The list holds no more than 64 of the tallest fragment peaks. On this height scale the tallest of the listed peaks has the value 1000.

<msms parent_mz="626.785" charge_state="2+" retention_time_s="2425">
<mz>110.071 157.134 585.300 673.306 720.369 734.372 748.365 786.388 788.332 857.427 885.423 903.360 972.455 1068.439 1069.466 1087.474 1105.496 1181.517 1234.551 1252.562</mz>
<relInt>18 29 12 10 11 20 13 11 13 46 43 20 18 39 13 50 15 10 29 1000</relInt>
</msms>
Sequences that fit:
1. ALDERYHSDF (confidence 0.99)
Formula: C55H77N15O19 | Theoretical neutral mass: 1251.5520 Da | Bond coverage: 7 of 9 | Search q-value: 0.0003 | From protein: Scaffold attachment factor B1 (SAFB, Q15424) | Protein positions: 731-740 | Protein's organism: Homo sapiens | Residues whose order the peaks leave open: D3-R5
Fragment annotation: p (1252.562), b9 (1087.474), a7 (857.427), b7 (885.423), y8 (1068.439), a2 (157.134), imm. H (110.071), b8 (972.455), b6 (748.365), b9-18 (1069.466), b5 (585.300), a6 (720.369), y9 (1181.517)

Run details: Organism of origin: Homo sapiens. Conditions of this sample: run type: fraction series; strain: SK-N-MC expressing HLA-A*02:01; material: cells; health: Ewing sarcoma; treatment: untreated; extract: HLA class I peptides (bb7.2 immunoprecipitation); fraction: 7. There was no protease digestion in this experiment. Measurements were performed with Orbitrap Fusion as the instrument.